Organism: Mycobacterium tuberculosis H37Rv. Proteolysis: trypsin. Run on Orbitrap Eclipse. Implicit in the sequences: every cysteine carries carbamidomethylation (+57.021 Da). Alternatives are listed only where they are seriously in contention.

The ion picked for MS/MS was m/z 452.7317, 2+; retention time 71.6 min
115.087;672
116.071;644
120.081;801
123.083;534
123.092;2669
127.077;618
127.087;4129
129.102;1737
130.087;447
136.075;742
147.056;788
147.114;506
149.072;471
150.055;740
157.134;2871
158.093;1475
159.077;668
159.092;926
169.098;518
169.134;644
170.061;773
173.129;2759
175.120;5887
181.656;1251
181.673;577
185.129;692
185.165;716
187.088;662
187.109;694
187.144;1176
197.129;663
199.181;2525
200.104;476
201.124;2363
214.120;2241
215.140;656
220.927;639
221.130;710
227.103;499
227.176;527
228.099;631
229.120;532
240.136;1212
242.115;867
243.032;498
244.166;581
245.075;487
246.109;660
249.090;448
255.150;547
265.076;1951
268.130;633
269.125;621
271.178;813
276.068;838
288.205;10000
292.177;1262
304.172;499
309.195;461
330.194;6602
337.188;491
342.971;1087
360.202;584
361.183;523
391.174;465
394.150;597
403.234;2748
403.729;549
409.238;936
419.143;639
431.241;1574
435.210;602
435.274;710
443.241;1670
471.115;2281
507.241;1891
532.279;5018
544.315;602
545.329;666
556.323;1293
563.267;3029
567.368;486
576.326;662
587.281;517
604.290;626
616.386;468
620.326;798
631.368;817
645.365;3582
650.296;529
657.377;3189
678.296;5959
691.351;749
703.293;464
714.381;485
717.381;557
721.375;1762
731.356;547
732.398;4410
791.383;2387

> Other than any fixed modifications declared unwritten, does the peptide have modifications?
No modification to report.

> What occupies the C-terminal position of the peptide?
Arginine, R.

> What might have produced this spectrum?
LLDCVER - 98%

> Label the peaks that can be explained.
158.093: y1-NH3
175.120: y1
199.181: a2
227.176: b2
403.234: y3
563.267: y4
678.296: y5
791.383: y6